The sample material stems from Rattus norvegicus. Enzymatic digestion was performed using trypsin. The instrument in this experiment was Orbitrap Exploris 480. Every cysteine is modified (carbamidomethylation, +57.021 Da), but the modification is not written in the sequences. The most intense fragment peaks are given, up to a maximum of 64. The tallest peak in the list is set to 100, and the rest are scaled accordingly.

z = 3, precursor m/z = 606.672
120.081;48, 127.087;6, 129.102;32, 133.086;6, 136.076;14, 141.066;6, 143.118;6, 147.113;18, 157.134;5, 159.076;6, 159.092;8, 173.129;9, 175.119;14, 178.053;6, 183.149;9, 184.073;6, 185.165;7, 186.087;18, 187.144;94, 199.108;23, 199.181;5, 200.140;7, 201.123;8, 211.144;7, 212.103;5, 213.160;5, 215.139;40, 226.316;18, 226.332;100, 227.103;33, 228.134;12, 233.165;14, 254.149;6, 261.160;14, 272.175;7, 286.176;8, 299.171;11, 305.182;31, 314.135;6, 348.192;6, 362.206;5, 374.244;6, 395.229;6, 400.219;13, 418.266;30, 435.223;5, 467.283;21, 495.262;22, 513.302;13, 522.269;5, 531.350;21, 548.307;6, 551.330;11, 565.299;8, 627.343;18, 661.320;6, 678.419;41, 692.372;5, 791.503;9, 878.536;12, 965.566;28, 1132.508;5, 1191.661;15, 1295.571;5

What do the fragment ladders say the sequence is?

In neutral form, the 3+ precursor at m/z 606.672 has a mass of 1816.994 Da.

y series | from C-terminus | start H2O + H+ (19.018):
y1 147.113: +128.095 = K
y3 305.182: +158.069 = a gap that could be A + S, or G + T
y4 418.266: +113.084 = L/I
y5 531.350: +113.084 = L/I
y6 678.419: +147.069 = F
y7 791.503: +113.084 = L/I
y8 878.536: +87.033 = S
y9 965.566: +87.030 = S
y11 1191.661: +226.095 = a gap that could be E + P
Last y -> MH+ (whole peptide): 626.34 = an open gap

b ladder as read from the N-terminus, with a proton (1.007) as the base:
b2 215.139: +214.132 = a gap that could be L/I + T
b3 286.176: +71.037 = A
b4 400.219: +114.043 = N
b5 513.302: +113.083 = L/I
b6 627.343: +114.041 = N

These singly charged ions give only part of the sequence: [214.132 Da]ANLN[226.095 Da]SSLFLL[158.069 Da]K. Mass does not tell L from I, so L stands for either.

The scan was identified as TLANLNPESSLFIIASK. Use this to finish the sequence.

214.132 = TL (calculated 214.132)
226.095 = PE (calculated 226.095)
158.069 = AS (calculated 158.069)
Whole peptide: calculated 1816.993 Da, measured 1816.994.

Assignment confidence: very high, 99%
Identified fragments: 187.144 (a2), 120.081 (imm(F)), 678.419 (y6), 215.139 (b2), 227.103 (int(PE)), 129.102 (y1-H2O), 305.182 (y3), 418.266 (y4), 965.566 (y9), 199.108 (int(PE-CO)), 531.350 (y5), 186.087 (int(AN)), 147.113 (y1), 627.343 (b6), 1191.661 (y11), 261.160 (int(LF)), 233.165 (int(LF-CO)), 513.302 (b5), 400.219 (b4), 228.134 (int(NL)), 878.536 (y8), 299.171 (int(LAN)), 791.503 (y7), 201.123 (y4-NH3++), 286.176 (b3), 200.140 (int(NL-CO)), 314.135 (int(PES)), 661.320 (int(PESSLF)), 141.066 (int(AS-H2O)), 374.244 (int(LFI)), 159.076 (int(AS)), 348.192 (int(SLF)), 212.103 (int(NP)), 435.223 (int(SSLF))